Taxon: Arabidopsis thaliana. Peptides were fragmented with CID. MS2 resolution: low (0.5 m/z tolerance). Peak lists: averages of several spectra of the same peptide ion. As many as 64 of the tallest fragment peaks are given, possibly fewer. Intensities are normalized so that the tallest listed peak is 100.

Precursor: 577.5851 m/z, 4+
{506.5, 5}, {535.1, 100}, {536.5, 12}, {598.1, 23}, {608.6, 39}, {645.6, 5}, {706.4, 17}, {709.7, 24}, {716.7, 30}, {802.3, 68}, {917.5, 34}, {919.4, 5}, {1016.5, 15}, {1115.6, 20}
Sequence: (+144.10)-DGIQFPDVVHALK(+144.10)PNPK(+144.10)
Confidence: high
Chemical formula: C98[13C]9H171N26[15N]3O27
Calculated mass: 2306.3112 Da
Explained intensity: 60%
Species: Arabidopsis thaliana
Stretches of unproven order: D1-F5, P6-D7, H10-K17
Annotated peaks: 535.1 is y12+++ | 802.3 is y12++ or b6+ | 917.5 is b7+ | 1016.5 is b8+ | 1115.6 is b9+